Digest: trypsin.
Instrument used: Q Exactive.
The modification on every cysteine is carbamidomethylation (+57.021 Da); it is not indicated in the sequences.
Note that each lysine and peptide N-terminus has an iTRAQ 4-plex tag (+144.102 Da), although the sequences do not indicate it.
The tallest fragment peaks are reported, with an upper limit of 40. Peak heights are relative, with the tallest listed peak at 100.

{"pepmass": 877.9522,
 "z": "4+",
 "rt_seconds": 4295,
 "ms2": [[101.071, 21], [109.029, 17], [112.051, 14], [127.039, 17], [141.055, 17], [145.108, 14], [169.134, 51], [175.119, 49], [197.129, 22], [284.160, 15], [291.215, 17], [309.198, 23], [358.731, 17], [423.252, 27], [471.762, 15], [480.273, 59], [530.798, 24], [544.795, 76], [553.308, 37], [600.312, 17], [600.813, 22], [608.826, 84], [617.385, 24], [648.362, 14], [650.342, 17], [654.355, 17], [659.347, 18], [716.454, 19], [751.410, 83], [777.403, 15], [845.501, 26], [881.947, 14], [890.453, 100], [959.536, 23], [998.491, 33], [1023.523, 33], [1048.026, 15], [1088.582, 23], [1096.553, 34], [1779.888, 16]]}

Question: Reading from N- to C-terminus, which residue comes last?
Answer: Arginine [R].

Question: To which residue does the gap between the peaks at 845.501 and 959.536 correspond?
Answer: Observed difference: 114.035. Matching residue: asparagine (N). Residue mass: 114.043.

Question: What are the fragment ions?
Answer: 175.119 y1 +R; 654.355 y6; 751.410 y7 +P; 1023.523 y10 +GSQ; 648.362 y11^2 +K; 777.403 y13^2 +EE; 1779.888 y15 +PE; 890.453 y15^2; 998.491 y17^2 +SE; 1048.026 y18^2 +V; 1096.553 y19^2 +P; 617.385 b3 +AKE; 309.198 b3^2; 716.454 b4 +V; 358.731 b4^2; 845.501 b5 +E; 423.252 b5^2; 959.536 b6 +N; 480.273 b6^2; 1088.582 b7 +E; 544.795 b7^2; 608.826 b8^2 +Q; 659.347 b9^2 +T; 881.947 y15-NH3^2; 471.762 b6-NH3^2; 600.312 b8-NH3^2; 650.342 b9-H2O^2; 169.134 PV-CO internal; 197.129 PV internal; 284.160 PVS internal; 101.071 imm(Q); 145.108 whole tag; 600.813 b8-NH3^2 iso1

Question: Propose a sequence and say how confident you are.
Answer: AKEVENEQTPVSEPEEEKGSQPGPPVER, 0.99

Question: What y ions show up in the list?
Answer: y1, y6, y7, y10, y11, y13, y15, y17, y18 and y19.

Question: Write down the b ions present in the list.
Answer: b3, b4, b5, b6, b7, b8 and b9.

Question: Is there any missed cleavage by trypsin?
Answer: The number of missed sites is 2: after K2 and K18.

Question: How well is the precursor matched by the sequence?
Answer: Calculated m/z: 877.9496; error: +2.9 ppm.